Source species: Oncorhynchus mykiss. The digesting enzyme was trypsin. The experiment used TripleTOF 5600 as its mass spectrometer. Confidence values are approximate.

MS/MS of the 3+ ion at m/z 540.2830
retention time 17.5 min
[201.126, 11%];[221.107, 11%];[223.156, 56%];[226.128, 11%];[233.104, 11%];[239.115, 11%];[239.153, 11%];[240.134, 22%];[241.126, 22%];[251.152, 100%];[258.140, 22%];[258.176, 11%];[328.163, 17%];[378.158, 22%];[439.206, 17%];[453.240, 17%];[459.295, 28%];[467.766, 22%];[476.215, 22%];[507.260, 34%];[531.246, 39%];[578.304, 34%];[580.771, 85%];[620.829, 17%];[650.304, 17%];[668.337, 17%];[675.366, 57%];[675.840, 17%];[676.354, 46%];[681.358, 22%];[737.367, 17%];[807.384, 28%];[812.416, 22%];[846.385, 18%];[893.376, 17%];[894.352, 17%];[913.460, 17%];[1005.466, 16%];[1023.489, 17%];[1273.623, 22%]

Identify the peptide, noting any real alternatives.
HLQQAQTHTDLAQK [confident]

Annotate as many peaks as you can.
m/z 223.156: a2
m/z 239.115: internal-TH
m/z 251.152: b2
m/z 258.140: y2-NH3
m/z 328.163: internal-QQA
m/z 459.295: y4
m/z 507.260: b4
m/z 578.304: b5
m/z 580.771: b10²⁺
m/z 620.829: y11²⁺
m/z 675.366: y6
m/z 675.840: y12-H2O²⁺
m/z 812.416: y7
m/z 913.460: y8
m/z 1273.623: b11